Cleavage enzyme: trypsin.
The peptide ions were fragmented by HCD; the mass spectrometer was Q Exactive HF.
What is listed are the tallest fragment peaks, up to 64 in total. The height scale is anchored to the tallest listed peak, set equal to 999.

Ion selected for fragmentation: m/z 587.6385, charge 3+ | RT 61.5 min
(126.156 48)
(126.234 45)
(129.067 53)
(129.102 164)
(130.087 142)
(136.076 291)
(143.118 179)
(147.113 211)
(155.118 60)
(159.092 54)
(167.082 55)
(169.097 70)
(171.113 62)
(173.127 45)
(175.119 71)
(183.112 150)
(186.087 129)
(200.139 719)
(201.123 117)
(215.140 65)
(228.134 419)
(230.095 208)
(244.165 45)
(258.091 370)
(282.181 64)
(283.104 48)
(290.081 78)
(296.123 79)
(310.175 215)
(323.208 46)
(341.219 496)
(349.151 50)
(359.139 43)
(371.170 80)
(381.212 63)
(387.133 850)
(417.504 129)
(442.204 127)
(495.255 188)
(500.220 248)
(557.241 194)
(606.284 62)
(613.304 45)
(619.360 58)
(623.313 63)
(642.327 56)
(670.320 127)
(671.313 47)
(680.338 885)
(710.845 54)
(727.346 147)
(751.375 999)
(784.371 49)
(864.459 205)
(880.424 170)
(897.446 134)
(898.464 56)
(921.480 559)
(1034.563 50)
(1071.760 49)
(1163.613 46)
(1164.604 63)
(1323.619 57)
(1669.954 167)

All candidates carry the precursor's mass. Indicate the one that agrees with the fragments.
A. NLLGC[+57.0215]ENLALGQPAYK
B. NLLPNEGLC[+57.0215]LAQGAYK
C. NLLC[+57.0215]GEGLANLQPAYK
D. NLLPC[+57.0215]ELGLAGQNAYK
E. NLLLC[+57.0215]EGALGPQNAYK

Best fit: D

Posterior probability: 0.99
Matched peaks:
ion	m/z
y1	147.113
y2	310.175
y3	381.212
y4	495.255
y5	623.313
y6	680.338
y7	751.375
y8	864.459
y9	921.480
y10	1034.563
y11	1163.613
y12	1323.619
y13++	710.845
b2	228.134
b3	341.219
b6	727.346
b8	897.446
y1-H2O	129.102
y1-NH3	130.087
y5-NH3	606.284
b3-H2O	323.208
b8-NH3	880.424
a2	200.139
internal AG	129.067
internal LG-CO	143.118
internal LG	171.113
internal GQ	186.087
internal PC[+57.0215]-CO	230.095
internal PC[+57.0215]	258.091
internal C[+57.0215]E	290.081
internal NAY	349.151
internal PC[+57.0215]E	387.133
internal LPC[+57.0215]E	500.220
internal PC[+57.0215]ELG	557.241
internal PC[+57.0215]ELGL	670.320
imm(Y)	136.076